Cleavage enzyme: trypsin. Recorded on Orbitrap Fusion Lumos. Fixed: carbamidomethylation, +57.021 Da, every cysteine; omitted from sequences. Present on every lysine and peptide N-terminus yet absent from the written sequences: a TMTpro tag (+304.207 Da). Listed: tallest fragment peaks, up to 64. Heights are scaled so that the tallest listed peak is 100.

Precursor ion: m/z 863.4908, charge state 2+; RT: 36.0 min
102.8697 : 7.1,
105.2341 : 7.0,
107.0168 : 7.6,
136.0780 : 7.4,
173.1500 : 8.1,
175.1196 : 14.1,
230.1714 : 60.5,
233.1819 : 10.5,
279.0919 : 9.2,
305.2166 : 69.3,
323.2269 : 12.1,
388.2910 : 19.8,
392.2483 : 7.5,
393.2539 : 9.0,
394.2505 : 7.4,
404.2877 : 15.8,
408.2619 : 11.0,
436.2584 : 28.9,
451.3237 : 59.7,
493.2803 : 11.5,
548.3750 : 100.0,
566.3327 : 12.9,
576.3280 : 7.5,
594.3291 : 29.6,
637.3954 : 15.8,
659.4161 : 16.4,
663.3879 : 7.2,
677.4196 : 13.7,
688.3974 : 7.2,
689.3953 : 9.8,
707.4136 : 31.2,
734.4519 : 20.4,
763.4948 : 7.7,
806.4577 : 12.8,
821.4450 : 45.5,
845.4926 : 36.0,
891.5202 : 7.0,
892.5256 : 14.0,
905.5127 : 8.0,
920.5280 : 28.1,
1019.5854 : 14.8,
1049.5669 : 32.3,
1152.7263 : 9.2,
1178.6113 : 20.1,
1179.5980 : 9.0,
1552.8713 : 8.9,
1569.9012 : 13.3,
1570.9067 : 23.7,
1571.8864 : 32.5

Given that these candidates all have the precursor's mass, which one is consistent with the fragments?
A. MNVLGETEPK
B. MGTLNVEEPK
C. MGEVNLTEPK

Pick B, MGTLNVEEPK. b and y ions matched: 6 for A, 12 for B and 7 for C.

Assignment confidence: confident
Peak assignments:
305.2166  cleaved tag
408.2619  a(1)
436.2584  b(1)
451.3237  y(1)
493.2803  b(2)
548.3750  y(2)
566.3327  a(3)
594.3291  b(3)
659.4161  y(3)-H2O
677.4196  y(3)
689.3953  b(4)-H2O
707.4136  b(4)
806.4577  y(4)
892.5256  a(6)
920.5280  b(6)
1019.5854  y(6)
1049.5669  b(7)
1178.6113  b(8)